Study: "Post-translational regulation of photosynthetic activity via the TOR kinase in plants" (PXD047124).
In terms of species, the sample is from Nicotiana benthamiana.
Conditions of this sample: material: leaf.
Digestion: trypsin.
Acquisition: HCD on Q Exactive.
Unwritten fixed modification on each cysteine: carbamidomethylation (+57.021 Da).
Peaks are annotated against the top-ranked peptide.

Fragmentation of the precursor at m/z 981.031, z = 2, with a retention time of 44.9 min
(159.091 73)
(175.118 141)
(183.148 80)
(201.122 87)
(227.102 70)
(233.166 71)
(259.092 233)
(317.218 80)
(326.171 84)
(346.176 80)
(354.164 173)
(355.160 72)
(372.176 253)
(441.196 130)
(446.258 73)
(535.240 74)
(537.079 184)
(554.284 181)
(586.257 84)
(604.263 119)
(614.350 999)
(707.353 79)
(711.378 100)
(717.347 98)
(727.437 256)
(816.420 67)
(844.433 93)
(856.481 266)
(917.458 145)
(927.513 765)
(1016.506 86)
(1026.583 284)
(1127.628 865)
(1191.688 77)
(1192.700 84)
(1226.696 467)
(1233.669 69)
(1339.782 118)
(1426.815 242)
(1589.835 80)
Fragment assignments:
y3 +GLK 317.22
y4 +E 446.26
y6 +PA 614.35
y7 +I 727.44
y8 +E 856.48
y9 +A 927.51
y10 +V 1026.58
y11 +T 1127.63
y12 +V 1226.70
y13 +L 1339.78
y14 +S 1426.82
b2 +EE 259.09
b3 +L 372.18
b4 +Y 535.24
b3-H2O 354.16
b5-H2O 604.26
b6-H2O 717.35
b7-H2O 816.42
b8-H2O 917.46
internal SL 201.12
internal PAEG 355.16
Peptide: EELYSLVTVAEIPAEGLK
Confidence: secure
Modifications: none | Chemical formula: C89H145N19O30 | Measured neutral mass: 1960.047 Da